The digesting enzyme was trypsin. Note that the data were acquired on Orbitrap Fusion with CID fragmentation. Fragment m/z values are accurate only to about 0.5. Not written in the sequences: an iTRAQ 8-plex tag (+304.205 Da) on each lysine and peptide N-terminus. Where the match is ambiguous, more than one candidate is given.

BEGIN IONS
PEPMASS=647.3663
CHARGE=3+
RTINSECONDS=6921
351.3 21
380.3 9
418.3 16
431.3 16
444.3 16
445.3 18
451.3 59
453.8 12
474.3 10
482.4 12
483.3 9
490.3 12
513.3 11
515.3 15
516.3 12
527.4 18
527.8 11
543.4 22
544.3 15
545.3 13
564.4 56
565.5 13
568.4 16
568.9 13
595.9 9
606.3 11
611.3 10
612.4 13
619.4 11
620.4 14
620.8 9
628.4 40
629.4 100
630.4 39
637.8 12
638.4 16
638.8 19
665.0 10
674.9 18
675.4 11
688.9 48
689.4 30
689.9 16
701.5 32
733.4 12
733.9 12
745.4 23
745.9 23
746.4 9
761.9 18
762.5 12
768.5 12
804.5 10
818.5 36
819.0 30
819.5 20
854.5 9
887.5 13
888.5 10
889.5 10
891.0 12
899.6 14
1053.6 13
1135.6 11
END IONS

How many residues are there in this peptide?
Its length is 10 residues.

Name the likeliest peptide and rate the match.
* IGHFFFWHLK | fairly confident, 90%

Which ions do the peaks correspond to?
451.3: y1, 564.4: y2, 701.5: y3, 887.5: y4, 665.0: y7++, 733.4: y8++, 761.9: y9++, 418.3: b1, 612.4: b3, 380.3: b4++, 453.8: b5++, 1053.6: b6, 527.4: b6++, 620.4: b7++, 688.9: b8++, 745.4: b9++, 565.5: y2 M+1

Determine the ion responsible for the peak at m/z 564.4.
Ion y2 is the peak at m/z 564.4: the last 2 residues (LK), charge 1+.

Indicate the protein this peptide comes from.
Phosphatidylinositol 4,5-bisphosphate 3-kinase catalytic subunit alpha isoform (Pik3ca, P42337), residues 663 to 672.

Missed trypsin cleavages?
None present.

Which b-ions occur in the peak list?
b1, b3, b4, b5, b6, b7, b8 and b9.